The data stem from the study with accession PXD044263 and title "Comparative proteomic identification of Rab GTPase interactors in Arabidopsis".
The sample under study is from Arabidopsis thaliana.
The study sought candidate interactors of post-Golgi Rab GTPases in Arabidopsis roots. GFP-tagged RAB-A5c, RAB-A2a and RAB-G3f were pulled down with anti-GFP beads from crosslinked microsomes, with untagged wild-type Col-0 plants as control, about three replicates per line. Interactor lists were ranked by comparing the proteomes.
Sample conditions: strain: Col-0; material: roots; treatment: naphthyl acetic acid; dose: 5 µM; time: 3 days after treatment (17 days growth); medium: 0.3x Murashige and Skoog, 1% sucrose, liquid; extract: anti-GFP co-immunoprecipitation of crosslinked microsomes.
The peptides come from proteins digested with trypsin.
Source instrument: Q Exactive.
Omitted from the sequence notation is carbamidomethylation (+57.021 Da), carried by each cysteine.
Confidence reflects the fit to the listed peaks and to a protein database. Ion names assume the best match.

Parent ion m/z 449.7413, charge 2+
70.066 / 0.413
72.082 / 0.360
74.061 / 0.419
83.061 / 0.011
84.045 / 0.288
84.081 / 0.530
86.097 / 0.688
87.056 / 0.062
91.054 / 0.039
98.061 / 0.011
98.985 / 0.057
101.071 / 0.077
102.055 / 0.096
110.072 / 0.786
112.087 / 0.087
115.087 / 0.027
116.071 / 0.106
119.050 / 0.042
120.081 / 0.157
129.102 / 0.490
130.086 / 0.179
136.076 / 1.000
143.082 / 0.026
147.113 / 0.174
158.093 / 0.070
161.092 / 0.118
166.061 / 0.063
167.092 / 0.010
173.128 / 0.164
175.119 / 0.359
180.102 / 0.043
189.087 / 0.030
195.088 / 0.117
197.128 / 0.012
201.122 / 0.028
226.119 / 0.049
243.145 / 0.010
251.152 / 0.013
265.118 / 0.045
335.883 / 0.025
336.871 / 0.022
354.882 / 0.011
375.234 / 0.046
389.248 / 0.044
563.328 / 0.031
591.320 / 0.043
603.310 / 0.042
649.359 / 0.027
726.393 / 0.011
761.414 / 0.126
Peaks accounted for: 175.119 [y1 +R] | 375.234 [y3 +LS] | 761.414 [y7] | 195.088 [b2 +HG] | 158.093 [y1-NH3] | 167.092 [a2] | 74.061 [imm(T)] | 86.097 [imm(L/I)] | 110.072 [imm(H)] | 112.087 [imm(R-NH3)]
Proposed peptide: HGITDLSR
Reliability: firm
Elemental formula: C37H63N13O13 | Theoretical neutral mass: 897.4668 Da | Precursor mass error: +1.4 ppm | Matched intensity: 35% | Bonds covered: 4 of 7 | Observed mass: 897.468 Da | Order not shown by the fragments: I3-D5, L6-S7